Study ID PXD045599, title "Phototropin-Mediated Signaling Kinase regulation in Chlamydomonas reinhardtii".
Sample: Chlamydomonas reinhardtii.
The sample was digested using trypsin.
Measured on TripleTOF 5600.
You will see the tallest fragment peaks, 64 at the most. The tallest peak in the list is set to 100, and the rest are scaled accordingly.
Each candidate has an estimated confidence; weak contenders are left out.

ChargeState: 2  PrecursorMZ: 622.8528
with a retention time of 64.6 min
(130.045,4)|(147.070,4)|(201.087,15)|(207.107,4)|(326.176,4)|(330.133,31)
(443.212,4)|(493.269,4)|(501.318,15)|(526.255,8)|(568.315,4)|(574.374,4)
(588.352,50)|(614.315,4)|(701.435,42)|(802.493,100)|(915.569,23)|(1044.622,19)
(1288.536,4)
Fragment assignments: 501.318 -> y5, 588.352 -> y6 +S, 701.435 -> y7 +I, 802.493 -> y8 +T, 915.569 -> y9 +I, 1044.622 -> y10 +E, 201.087 -> b2 +AE, 330.133 -> b3 +E, 443.212 -> b4 +I, 526.255 -> b5-H2O
Best match: AEEITISGGLVR (firm)
Monoisotopic mass: 1243.6772 Da; Explained intensity: 90%; Source protein: 60S ribosomal protein L13a (CHLRE_12g532550v5, A0A2K3D4X3); Taxon: Chlamydomonas reinhardtii; Precursor neutral mass: 1243.691 Da; Order taken from the database: A1-E2, G8-R12